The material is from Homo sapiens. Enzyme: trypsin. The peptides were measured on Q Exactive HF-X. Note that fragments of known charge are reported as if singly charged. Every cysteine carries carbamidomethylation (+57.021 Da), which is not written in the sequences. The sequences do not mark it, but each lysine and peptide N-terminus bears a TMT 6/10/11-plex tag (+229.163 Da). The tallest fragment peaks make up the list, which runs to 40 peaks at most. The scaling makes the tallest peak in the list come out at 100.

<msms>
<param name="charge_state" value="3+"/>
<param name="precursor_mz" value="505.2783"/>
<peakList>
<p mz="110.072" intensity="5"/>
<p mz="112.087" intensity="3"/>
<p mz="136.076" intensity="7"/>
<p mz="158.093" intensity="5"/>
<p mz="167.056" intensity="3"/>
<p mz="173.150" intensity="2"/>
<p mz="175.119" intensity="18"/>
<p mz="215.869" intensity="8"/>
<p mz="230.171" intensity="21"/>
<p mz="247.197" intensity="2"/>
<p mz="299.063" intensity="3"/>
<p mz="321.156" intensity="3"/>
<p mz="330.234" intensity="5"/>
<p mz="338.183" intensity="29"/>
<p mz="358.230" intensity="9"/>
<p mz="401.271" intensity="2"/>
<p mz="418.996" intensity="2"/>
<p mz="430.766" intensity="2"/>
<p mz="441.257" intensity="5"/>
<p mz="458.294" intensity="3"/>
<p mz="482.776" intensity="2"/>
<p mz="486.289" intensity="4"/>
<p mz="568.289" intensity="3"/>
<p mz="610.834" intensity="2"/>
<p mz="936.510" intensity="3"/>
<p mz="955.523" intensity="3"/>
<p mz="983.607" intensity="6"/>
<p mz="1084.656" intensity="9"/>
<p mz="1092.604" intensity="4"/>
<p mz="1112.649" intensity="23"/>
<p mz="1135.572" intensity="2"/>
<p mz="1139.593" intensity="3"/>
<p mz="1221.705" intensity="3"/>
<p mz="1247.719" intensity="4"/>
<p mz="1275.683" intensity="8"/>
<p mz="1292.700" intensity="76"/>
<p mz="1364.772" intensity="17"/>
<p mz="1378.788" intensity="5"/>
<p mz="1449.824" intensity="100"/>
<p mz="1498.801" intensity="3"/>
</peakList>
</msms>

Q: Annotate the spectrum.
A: 175.119 y1, 338.183 y2, 441.257 y5^2+, 358.230 b1, 486.289 b2, 158.093 y1-NH3, 321.156 y2-NH3, 1092.604 y7-CH4SO, 983.607 b5-CH4SO, 1112.649 b6-CH4SO, 330.234 a1, 458.294 a2, 112.087 Imm-R-NH3, 136.076 Imm-Y, 230.171 cleaved tag

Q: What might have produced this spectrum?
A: QQM[Oxidation]GKEYR
Assignment confidence: 0.99

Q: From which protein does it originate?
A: 14-3-3 protein beta/alpha (YWHAB, P31946), residues 78 to 85.